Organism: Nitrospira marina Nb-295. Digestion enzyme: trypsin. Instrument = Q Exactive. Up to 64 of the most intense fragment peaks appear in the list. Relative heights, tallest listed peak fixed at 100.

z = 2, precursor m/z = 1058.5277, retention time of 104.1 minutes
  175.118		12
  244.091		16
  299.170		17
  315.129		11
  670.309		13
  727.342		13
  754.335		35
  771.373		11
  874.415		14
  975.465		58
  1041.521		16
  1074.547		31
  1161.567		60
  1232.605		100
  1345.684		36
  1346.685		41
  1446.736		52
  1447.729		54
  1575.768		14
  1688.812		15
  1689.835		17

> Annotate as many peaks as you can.
y1 +R (175.12) | y5 (727.34) | y6 +F (874.42) | y7 +T (975.47) | y8 +V (1074.55) | y9 +S (1161.57) | y10 +A (1232.61) | y11 +L (1345.68) | y12 +T (1446.74) | y14 +NQ (1688.81) | b3 +IAN (299.17) | b6 +ENQ (670.31) | b7 +T (771.37) | b7-NH3 (754.34) | int NE (244.09) | int ANE (315.13) | y11 13C (1346.69) | y12 13C (1447.73)

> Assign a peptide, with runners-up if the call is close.
IANENQTLASVTFQNYFR
Conf.: confident
Other candidates: nothing close

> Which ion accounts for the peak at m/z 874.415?
The peak at m/z 874.415 belongs to y6, i.e. the last 6 residues (FQNYFR), charge 1+.

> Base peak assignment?
Ion: y10. m/z: 1232.605. Corresponds to the last 10 residues (ASVTFQNYFR), charge 1+.

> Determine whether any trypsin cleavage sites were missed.
No.